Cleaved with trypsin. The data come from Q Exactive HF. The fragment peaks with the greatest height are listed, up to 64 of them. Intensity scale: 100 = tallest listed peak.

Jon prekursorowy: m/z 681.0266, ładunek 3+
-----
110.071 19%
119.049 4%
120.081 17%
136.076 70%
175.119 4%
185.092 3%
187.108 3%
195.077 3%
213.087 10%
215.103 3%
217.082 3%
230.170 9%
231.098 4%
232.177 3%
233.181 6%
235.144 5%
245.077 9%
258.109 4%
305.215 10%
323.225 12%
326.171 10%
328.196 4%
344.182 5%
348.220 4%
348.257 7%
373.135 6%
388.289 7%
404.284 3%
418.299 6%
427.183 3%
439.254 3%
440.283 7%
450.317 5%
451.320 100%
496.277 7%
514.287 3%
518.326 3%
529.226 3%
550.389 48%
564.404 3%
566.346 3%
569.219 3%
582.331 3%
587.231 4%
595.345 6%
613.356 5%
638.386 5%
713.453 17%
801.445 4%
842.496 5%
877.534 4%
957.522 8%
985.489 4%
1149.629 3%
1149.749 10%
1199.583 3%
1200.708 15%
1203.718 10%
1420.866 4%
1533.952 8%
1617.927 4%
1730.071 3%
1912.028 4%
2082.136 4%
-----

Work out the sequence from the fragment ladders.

Charge 3+ and m/z 681.0266 put the neutral mass of the precursor at 2040.058 Da.

With water plus a proton (19.018) as the starting point, the y ladder from the C-terminus reads:
y1 451.320: +432.302 = K(+304.21)
y2 550.389: +99.069 = V
y3 713.453: +163.064 = Y
y4 842.496: +129.043 = E
y5 957.522: +115.026 = D
y 1912.028: +954.506 = a stretch that the mass alone does not identify
Subtracting the last y ion from MH+: 129.04 = E

We read the b series from the N-terminus, starting from a proton (1.007):
b2 231.098: +230.091 = tentatively E + T, or M + V, order unknown
b3 344.182: +113.084 = L/I
b5 514.287: +170.105 = tentatively A + V, or G + L/I, order unknown
b6 613.356: +99.069 = V
b 985.489: +372.133 = a stretch that the mass alone does not identify
b 1199.583: +214.094 = tentatively D + V, order unknown

Joining the ladders at b 231.098 and y 1912.028: 101.05 = T
Joining the ladders at b 985.489 and y 957.522: 99.06 = V

The steps fix ETL[gap 170.105]V[gap 372.133]VDEYVK[TMTpro], where a mass stands for residues that they leave open. L = Leu or Ile.

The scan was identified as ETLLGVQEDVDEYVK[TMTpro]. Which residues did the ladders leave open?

LG weighs 170.106, for the gap of 170.105.
QED weighs 372.128, for the gap of 372.133.
Peptide mass: 2040.059 Da (calculated).

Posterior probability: 99%
Fragment matches: 451.320: y1 | 136.076: imm(Y) | 550.389: y2 | 713.453: y3 | 305.215: cleaved tag | 326.171: b3-H2O | 213.087: b2-H2O | 245.077: internal ED | 957.522: y5 | 496.277: b5-H2O | 373.135: internal QED | 595.345: b6-H2O | 344.182: b3 | 842.496: y4 | 613.356: b6 | 1912.028: y14 | 258.109: internal QE | 985.489: b9 | 231.098: b2 | 514.287: b5 | 439.254: b4-H2O | 1199.583: b11 | 215.103: internal DV | 217.082: internal ED-CO | 187.108: internal DV-CO